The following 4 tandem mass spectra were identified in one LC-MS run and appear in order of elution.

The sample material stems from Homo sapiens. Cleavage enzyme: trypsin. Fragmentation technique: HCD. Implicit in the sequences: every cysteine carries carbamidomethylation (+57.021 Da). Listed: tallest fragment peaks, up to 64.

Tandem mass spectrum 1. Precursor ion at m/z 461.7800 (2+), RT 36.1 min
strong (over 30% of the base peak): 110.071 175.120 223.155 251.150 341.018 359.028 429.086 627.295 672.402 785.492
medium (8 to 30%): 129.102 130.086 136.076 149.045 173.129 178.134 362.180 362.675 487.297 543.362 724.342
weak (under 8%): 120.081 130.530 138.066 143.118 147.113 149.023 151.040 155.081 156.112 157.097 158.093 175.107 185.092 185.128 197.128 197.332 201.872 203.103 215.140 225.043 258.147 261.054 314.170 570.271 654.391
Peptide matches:
* HIQ[+0.9840]ALAIR (0.90)
Backbone bonds with an ion: 4 of 7 | Protein: Insulin-degrading enzyme (IDE, P14735)
Ions assigned:
mz,ion
110.071,immonium H
158.093,y1-NH3
175.120,y1
185.128,internal AL
223.155,a2
251.150,b2
314.170,internal IQ[+0.9840]A
362.180,b3-H2O
543.362,y5
672.402,y6
785.492,y7

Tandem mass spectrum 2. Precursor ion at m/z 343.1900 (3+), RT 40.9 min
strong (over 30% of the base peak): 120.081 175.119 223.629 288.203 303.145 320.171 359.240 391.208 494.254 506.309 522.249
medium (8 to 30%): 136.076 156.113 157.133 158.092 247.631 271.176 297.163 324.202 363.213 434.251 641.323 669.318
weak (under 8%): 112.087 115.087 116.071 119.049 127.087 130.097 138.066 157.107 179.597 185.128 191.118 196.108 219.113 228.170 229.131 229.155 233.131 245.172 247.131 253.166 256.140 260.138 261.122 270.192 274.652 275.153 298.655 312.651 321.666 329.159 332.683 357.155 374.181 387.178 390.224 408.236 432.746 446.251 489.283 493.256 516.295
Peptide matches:
* YRAMFALR (0.99)
Backbone bonds with an ion: 7 of 7 | Protein: Deoxyhypusine hydroxylase (DOHH, Q9BU89)
Ions assigned:
mz,ion
112.087,immonium R-NH3
120.081,immonium F
136.076,immonium Y
157.107,y1-H2O
157.133,internal AL-CO
158.092,y1-NH3
175.119,y1
185.128,internal AL
191.118,internal FA-CO
196.108,b3++
219.113,internal FA
270.192,y2-H2O
271.176,y2-NH3
288.203,y2
303.145,b2-NH3
320.171,b2
359.240,y3
363.213,a3
374.181,b3-NH3
391.208,b3
432.746,y7++
489.283,y4-NH3
494.254,a4
506.309,y4
522.249,b4
641.323,a5
669.318,b5

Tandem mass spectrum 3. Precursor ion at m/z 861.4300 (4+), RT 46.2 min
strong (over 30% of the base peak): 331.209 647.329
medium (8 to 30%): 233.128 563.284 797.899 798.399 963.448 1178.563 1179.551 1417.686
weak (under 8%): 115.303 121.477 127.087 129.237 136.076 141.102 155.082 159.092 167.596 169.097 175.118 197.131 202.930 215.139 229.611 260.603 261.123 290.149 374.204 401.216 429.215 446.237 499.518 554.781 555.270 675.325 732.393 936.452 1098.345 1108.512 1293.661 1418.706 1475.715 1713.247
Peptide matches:
* LEWLQQHGGEPAAGPYLSVDPAPPAEERDVGR as its M+1 isotope (0.90)
Backbone bonds with an ion: 10 of 31 | Protein: Deoxyhypusine hydroxylase (DOHH, Q9BU89)
Ions assigned:
mz,ion
127.087,internal GP-CO
136.076,immonium Y
141.102,internal PA-CO
155.082,internal GP
159.092,immonium W
169.097,internal PA
175.118,y1
215.139,a2
233.128,internal PY-CO
261.123,internal PY
331.209,y3
401.216,a3
429.215,b3
446.237,y4
554.781,y10-NH3++
563.284,y10++
647.329,y12++
797.899,y15++
798.399,b6
1178.563,b10
1293.661,y12
1417.686,b13

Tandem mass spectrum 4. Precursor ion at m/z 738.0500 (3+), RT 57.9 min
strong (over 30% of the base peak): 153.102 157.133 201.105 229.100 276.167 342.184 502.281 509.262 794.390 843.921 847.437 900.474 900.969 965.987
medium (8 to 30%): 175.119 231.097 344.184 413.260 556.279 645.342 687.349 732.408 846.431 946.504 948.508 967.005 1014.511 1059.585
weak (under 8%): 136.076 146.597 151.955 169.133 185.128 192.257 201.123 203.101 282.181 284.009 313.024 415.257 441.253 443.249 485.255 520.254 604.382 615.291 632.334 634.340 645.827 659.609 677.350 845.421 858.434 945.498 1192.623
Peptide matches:
* AIPMLVDVLQDTRQ[+0.9840]EPMVR (0.85)
Backbone bonds with an ion: 9 of 18 | Protein: Deoxyhypusine hydroxylase (DOHH, Q9BU89)
Ions assigned:
mz,ion
157.133,a2
175.119,y1
185.128,b2
282.181,b3
342.184,internal IPM
441.253,internal PMLV
485.255,y4-NH3
502.281,y4
509.262,y8++
556.279,internal PMLVD
687.349,y11++
794.390,y13++
843.921,y14++
847.437,b15-NH3++
900.474,y15++
900.969,y15++ isotope
965.987,y16++
1014.511,y17++